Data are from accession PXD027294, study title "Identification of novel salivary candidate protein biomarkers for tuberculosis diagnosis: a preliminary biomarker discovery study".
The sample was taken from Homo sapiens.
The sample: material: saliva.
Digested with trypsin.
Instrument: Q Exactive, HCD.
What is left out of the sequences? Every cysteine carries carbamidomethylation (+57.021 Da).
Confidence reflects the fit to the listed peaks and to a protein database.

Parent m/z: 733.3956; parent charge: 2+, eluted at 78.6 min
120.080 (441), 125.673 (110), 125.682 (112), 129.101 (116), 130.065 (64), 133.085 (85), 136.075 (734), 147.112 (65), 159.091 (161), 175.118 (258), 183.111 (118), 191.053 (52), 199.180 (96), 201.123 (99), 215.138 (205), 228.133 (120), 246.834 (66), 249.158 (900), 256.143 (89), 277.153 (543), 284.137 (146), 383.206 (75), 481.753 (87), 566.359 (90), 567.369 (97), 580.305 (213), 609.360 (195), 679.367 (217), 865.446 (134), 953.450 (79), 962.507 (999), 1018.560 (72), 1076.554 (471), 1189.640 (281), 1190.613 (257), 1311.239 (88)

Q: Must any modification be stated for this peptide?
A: The answer is no.

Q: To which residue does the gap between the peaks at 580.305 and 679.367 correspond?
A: The two peaks differ by 99.062; this matches valine (V), residue mass 99.068.

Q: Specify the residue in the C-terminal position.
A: Arginine (R)

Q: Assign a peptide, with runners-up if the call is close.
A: YIINPWVYLER [very strong]

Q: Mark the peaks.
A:
175.118	y1
580.305	y4
679.367	y5
865.446	y6
962.507	y7
481.753	y7^2
1076.554	y8
1189.640	y9
277.153	b2
249.158	a2
228.133	IN internal
256.143	PW-CO internal
284.137	PW internal
383.206	PWV internal
136.075	immonium Y
159.091	immonium W

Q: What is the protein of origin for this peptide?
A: Protein LEG1 homolog (LEG1, Q6P5S2), residues 50 to 60.

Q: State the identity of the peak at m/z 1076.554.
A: m/z 1076.554 is y8: the last 8 residues (NPWVYLER), charge 1+.

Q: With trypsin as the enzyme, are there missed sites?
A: Zero.

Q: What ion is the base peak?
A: The peak at m/z 962.507 belongs to y7, i.e. the last 7 residues (PWVYLER), charge 1+.